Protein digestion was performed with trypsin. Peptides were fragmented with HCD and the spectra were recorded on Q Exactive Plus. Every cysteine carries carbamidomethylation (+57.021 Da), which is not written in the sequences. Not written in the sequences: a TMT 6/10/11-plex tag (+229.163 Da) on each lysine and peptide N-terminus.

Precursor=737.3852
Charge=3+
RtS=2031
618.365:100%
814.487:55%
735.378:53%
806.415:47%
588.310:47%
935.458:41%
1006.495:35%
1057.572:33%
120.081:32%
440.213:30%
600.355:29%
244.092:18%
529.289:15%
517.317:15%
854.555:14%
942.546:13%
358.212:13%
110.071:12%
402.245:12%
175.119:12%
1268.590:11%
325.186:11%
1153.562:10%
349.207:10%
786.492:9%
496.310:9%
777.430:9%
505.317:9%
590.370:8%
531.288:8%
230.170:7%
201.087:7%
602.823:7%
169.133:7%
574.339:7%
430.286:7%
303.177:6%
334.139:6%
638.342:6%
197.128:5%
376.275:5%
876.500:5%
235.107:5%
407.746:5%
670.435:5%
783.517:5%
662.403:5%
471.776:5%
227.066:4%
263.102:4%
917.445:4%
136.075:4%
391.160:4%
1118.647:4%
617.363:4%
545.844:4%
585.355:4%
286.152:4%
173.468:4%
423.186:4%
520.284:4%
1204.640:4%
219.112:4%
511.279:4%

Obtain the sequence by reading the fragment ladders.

Converting the precursor at m/z 737.3852 (3+) to neutral mass gives 2209.134 Da.

y series, read from the C-terminus, beginning at water plus a proton (19.018):
y1 175.119: +156.101 = R
y2 303.177: +128.058 = Q
y3 402.245: +99.068 = V
y4 531.288: +129.043 = E
y5 588.310: +57.022 = G
y6 735.378: +147.068 = F
y7 806.415: +71.037 = A
y8 935.458: +129.043 = E
y9 1006.495: +71.037 = A
y10 1153.562: +147.067 = F
y11 1268.590: +115.028 = D
How far from the last y ion to MH+? 941.55 = a stretch of undetermined residues

In the b series, reading runs from the N-terminus and begins at a proton (1.007):
b2 430.286: +429.279 = a gap that fits L/I + S, or T + V, after taking off the terminal +229.16 (order open)
b3 517.317: +87.031 = S
b4 618.365: +101.048 = T
b6 814.487: +196.122 = a gap that fits P + V (order open)
b7 942.546: +128.059 = Q
b8 1057.572: +115.026 = D
b9 1204.640: +147.068 = F

Sequence with mass gaps: [429.279]ST[196.122]QDFAEAFGEVQR.

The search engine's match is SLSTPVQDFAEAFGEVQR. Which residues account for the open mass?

The gap of 429.279 is [+229.1629]-SL, calculated 429.279.
The gap of 196.122 is PV, calculated 196.121.
Total: 2209.122 Da calculated, 2209.134 Da from the precursor.

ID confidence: probable, 90%
Ion assignments:
120.08  imm F
169.13  int PV-CO
175.12  y1+
197.13  int PV
201.09  int AE
219.11  int FA
230.17  intact tag
235.11  int DF-CO
244.09  int QD
263.10  int DF
286.15  y2-NH3+
303.18  y2+
325.19  int PVQ
334.14  int DFA
391.16  int QDF
402.25  y3+
430.29  b2+
440.21  int PVQD
517.32  b3+
531.29  y4+
588.31  y5+
590.37  a4+
600.36  b4-H2O+
618.37  b4+
735.38  y6+
786.49  a6+
806.42  y7+
814.49  b6+
917.45  y8-H2O+
935.46  y8+
942.55  b7+
1006.50  y9+
1057.57  b8+
1153.56  y10+
1204.64  b9+
1268.59  y11+